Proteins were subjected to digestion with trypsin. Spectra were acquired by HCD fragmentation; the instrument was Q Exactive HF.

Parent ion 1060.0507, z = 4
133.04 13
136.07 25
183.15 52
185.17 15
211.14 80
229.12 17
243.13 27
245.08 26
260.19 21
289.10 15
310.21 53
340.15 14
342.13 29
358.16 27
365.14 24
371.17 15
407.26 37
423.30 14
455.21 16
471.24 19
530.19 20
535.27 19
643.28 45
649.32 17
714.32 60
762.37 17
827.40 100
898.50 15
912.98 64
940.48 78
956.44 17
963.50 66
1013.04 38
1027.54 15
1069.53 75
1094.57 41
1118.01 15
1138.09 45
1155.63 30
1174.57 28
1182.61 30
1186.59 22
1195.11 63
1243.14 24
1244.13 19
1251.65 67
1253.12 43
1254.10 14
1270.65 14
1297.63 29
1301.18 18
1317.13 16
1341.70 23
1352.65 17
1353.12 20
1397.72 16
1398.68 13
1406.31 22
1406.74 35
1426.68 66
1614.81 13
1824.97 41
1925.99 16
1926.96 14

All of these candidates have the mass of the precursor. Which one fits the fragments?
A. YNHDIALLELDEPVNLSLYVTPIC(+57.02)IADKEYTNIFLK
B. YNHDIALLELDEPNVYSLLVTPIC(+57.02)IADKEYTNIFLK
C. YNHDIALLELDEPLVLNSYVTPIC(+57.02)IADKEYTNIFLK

Answer: C, YNHDIALLELDEPLVLNSYVTPIC(+57.02)IADKEYTNIFLK. How many b and y ions match? 26 for A, 25 for B and 30 for C.

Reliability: 99%
Fragment ions: [(133.04, "imm C(cam)"), (136.07, "imm Y"), (183.15, "PL-CO internal"), (211.14, "PL internal"), (229.12, "DI internal"), (243.13, "LE internal"), (245.08, "DE internal"), (260.19, "y2"), (310.21, "PLV internal"), (342.13, "DEP internal"), (358.16, "ELD internal"), (365.14, "NSY internal"), (371.17, "PIC(+57.02) internal"), (407.26, "y3"), (423.30, "PLVL internal"), (455.21, "LDEP internal"), (471.24, "LELD internal"), (530.19, "b4"), (535.27, "b9++"), (643.28, "b5"), (649.32, "b11++"), (714.32, "b6"), (762.37, "b13++"), (827.40, "b7"), (898.50, "y7"), (912.98, "y15++"), (940.48, "b8"), (963.50, "y16++"), (1013.04, "y17++"), (1027.54, "y8"), (1069.53, "b9"), (1094.57, "y18++"), (1138.09, "y19++"), (1155.63, "y9"), (1182.61, "b10"), (1186.59, "y20-NH3++"), (1195.11, "y20++"), (1243.14, "y21-NH3++"), (1251.65, "y21++"), (1270.65, "y10"), (1297.63, "b11"), (1301.18, "y22++"), (1341.70, "y11"), (1397.72, "y24-NH3++"), (1398.68, "a12"), (1426.68, "b12"), (1614.81, "y13"), (1824.97, "y15"), (1925.99, "y16")]